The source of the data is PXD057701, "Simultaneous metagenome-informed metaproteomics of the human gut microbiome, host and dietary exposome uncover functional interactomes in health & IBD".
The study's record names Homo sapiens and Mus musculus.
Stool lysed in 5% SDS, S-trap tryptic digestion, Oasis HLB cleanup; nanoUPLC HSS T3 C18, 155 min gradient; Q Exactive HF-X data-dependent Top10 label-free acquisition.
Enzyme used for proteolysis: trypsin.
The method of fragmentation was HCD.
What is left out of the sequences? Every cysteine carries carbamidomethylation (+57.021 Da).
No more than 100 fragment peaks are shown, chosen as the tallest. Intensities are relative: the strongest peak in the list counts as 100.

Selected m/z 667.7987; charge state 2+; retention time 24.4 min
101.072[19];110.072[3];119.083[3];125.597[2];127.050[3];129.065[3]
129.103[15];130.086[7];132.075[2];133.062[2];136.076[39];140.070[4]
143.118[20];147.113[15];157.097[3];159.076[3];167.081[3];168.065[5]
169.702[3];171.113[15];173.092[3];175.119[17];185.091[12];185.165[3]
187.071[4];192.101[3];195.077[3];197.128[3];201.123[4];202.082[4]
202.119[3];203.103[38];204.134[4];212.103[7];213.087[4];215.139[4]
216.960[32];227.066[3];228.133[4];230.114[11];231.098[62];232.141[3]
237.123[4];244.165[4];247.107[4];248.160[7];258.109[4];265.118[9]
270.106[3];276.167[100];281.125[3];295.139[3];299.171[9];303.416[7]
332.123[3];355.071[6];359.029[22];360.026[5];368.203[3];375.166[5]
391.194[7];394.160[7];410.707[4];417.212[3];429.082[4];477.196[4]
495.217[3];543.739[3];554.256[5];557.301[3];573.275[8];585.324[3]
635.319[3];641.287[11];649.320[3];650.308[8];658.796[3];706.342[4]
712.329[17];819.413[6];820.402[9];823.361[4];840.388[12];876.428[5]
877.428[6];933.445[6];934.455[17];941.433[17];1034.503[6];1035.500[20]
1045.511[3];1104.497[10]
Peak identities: 175.119 y(1) | 276.167 y(2) | 391.194 y(3) | 554.256 y(4) | 641.287 y(5) | 712.329 y(6) | 840.388 y(7) | 941.433 y(8) | 1104.497 y(9) | 231.098 b(2) | 394.160 b(3) | 823.361 y(7)-NH3 | 213.087 b(2)-H2O | 477.196 b(4)-H2O | 203.103 a(2) | 658.796 parent-H2O++ | 159.076 int. AS | 202.119 int. TQ-CO | 212.103 int. TQ-H2O | 230.114 int. TQ | 237.123 int. YT-CO | 247.107 int. YT-H2O | 265.118 int. YT | 101.072 immonium Q | 136.076 immonium Y
Ranking:
* TEYTQASYN[Deamidated]TR: 99%
Modified residues: deamidation on N9
Formula: C56H83N15O23
Monoisotopic mass: 1333.5786 Da
Share of listed intensity explained: 51%
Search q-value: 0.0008
Protein: Pancreatic lipase-related protein 2 (Pnliprp2, P17892)
Location: 144-154
Observed mass: 1333.583 Da
Order not fixed by the main ion series: T1-E2